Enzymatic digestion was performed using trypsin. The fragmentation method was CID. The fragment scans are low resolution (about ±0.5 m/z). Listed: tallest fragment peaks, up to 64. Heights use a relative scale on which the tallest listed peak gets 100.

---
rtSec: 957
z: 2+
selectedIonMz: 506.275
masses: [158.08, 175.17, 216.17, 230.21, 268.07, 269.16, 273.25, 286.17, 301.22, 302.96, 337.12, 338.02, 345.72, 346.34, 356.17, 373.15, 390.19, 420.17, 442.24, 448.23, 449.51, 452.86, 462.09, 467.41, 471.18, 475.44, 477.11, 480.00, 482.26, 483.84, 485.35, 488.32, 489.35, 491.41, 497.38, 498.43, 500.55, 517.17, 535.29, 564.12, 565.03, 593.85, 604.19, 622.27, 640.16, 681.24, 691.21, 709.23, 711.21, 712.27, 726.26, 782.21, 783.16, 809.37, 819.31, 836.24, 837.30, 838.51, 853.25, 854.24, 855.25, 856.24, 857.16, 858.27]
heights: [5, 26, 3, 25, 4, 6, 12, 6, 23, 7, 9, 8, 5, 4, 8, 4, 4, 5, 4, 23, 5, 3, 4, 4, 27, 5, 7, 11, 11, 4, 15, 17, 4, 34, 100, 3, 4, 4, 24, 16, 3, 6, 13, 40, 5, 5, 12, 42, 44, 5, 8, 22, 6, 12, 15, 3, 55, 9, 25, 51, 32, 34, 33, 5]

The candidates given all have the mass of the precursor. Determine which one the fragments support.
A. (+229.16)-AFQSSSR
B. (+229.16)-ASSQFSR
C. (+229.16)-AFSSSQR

(+229.16)-AFSSSQR, labeled C. Tally of matched b and y ions: 7 for A, 7 for B and 13 for C.

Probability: 99%
Peak identities: 497.38 [precursor-H2O^2] | 837.30 [b6] | 711.21 [y6] | 709.23 [b5] | 622.27 [b4] | 175.17 [y1] | 230.21 [y4-H2O^2] | 535.29 [b3] | 301.22 [b1] | 448.23 [b2] | 564.12 [y5] | 819.31 [b6-H2O] | 604.19 [b4-H2O] | 691.21 [b5-H2O] | 273.25 [a1] | 809.37 [a6] | 356.17 [y6^2] | 477.11 [y4] | 286.17 [y2-NH3] | 158.08 [y1-NH3] | 420.17 [a2] | 712.27 [y6 isotope] | 390.19 [y3] | 517.17 [b3-H2O] | 373.15 [y3-NH3] | 565.03 [y5 isotope]